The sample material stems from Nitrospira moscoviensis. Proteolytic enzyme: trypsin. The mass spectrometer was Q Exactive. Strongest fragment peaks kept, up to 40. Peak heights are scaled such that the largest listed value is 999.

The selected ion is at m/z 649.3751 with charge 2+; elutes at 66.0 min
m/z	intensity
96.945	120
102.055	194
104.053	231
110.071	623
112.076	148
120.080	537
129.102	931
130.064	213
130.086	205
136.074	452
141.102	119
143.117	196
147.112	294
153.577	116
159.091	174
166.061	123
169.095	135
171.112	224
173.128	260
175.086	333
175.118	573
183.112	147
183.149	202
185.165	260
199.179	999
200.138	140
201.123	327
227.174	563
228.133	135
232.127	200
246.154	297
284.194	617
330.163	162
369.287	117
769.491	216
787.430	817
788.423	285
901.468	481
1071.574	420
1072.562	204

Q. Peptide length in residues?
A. 12 residues long.

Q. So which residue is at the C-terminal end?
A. Arginine, R.

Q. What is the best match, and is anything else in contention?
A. ILGLNPTTLEAR
Match probability: 99%
Next best: none found

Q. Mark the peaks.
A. 175.12 -> y1 +R | 246.15 -> y2 +A | 787.43 -> y7 | 901.47 -> y8 +N | 1071.57 -> y10 +GL | 227.17 -> b2 +IL | 284.19 -> b3 +G | 199.18 -> a2 | 102.06 -> immonium E

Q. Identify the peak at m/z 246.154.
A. At m/z 246.154 the ion is y2, which denotes the last 2 residues (AR), charge 1+.

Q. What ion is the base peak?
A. The annotation at m/z 199.179 is a2, which stands for the first 2 residues (IL), charge 1+, minus CO.

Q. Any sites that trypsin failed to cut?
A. Zero.

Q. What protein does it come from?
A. Transcriptional regulator, NifA subfamily, Fis Family (NITMOv2_4005, A0A0K2GHP8), residues 775 to 786.